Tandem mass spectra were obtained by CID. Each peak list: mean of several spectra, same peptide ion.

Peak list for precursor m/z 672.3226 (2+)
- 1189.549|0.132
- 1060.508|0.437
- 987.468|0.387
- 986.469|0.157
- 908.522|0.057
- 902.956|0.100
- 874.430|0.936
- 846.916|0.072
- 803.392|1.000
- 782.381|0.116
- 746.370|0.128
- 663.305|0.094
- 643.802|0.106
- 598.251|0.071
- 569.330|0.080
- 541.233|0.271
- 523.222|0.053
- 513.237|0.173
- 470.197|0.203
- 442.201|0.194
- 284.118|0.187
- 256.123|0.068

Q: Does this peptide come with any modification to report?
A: Negative.

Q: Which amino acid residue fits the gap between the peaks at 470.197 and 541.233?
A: Here the gap is 71.036, a match for alanine (A) with its residue mass of 71.037.

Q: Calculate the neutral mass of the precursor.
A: The m/z less the proton mass (1.00728), all multiplied by 2, is 1342.631 Da.

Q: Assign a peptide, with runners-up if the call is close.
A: GPEWAGGNWEIK
Conf.: 0.99

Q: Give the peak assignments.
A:
a3	256.123
b3	284.118
a4	442.201
b4	470.197
a5	513.237
b5-H2O	523.222
b5	541.233
b6	598.251
y11++	643.802
p-H2O++	663.305
y6	746.370
y7	803.392
y8	874.430
y9	1060.508
y10	1189.549

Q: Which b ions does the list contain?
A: b3, b4, b5 and b6.